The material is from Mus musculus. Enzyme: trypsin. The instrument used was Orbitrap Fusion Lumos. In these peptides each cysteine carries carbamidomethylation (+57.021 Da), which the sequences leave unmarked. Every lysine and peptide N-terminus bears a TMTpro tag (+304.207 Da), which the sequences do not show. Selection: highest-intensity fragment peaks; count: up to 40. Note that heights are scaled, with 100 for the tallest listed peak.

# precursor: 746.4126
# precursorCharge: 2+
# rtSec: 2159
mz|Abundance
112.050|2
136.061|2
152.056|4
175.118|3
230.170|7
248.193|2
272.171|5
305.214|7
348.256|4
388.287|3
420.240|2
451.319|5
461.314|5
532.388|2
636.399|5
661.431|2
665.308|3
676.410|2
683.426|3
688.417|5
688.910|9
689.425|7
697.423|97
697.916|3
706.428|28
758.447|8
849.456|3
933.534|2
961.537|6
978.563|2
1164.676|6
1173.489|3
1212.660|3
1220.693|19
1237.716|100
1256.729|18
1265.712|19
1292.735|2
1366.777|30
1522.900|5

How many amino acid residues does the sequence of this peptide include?
Residues: 8.

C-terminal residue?
Lysine, written K.

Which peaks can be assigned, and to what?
{"y1": 451.319, "y4": 636.399, "b1": 461.314, "b3": 689.425, "y7-H3PO4": 933.534, "b4-H3PO4": 758.447, "a2": 532.388, "a3": 661.431, "prec-H3PO4^2": 697.423, "tag ion": 305.214}

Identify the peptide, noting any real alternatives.
* RVES(+79.97)GGAK, 99%

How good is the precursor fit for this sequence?
The theoretical value, m/z 746.4124, yields a relative error of +0.2 ppm.